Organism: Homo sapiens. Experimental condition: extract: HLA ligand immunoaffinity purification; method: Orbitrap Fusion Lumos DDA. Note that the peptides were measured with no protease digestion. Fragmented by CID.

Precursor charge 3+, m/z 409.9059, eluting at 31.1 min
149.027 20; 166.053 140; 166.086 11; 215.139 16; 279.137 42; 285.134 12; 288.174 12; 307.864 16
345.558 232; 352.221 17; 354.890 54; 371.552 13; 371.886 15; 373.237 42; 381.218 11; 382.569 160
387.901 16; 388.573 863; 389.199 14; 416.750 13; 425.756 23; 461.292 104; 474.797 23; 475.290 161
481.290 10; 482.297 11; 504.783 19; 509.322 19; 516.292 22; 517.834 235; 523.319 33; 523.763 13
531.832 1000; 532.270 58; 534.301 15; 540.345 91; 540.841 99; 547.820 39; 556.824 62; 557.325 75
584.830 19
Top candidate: RYVRKFVLM[+15.9949] (almost certain, 99%)
Theoretical neutral mass: 1226.6958 Da
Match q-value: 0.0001
Protein: Charged multivesicular body protein 2a (CHMP2A, O43633)
Position in protein: 71-79
Measured neutral mass: 1226.696 Da
Fragment matches: y1+ at 166.05 | y2+ at 279.14 | b4++ at 288.17 | b5++ at 352.22 | b6++ at 425.76 | b7++ at 475.29 | b8++ at 531.83 | y2-CH4SO+ at 215.14 | b4-H2O+ at 557.33 | b6-H2O++ at 416.75 | b8-NH3++ at 523.32 | parent-CH4SO+++ at 388.57